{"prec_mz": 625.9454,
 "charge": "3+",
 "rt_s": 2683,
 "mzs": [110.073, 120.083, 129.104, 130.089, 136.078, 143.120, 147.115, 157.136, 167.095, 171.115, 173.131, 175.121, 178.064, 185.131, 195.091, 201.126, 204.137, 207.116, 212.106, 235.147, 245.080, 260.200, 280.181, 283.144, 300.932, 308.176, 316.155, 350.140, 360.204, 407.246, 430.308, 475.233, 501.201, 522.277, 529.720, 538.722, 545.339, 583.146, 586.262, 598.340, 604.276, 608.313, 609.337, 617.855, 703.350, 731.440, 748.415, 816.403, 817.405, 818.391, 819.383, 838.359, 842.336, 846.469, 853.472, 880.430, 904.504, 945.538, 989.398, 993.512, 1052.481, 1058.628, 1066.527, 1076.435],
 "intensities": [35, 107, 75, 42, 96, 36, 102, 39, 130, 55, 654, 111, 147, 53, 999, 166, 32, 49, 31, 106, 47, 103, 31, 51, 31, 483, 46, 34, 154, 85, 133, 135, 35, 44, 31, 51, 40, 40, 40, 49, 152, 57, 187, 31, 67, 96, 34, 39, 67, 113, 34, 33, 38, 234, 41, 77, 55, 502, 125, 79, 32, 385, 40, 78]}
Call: SLDEGQAVSFDVEDGQR with an aluminium ion in place of three protons (+23.958 Da) (unlocalised) [90%]
Observed mass: 1874.814 Da
Ions assigned:
175.12  y1+
360.20  y3+
475.23  y4+
604.28  y5+
703.35  y6+
842.34  y7+
989.40  y8+
1076.44  y9+
538.72  y9++
838.36  y15++
201.13  b2+
316.16  b3+
586.26  y5-H2O+
529.72  y9-H2O++
173.13  a2+
120.08  imm. F

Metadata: Recorded for this sample: material: bacterial cells; medium: meat simulation medium; time: exponential growth phase. Cleaved with trypsin. The mass spectrometer used was Q Exactive HF-X, with HCD as the fragmentation method.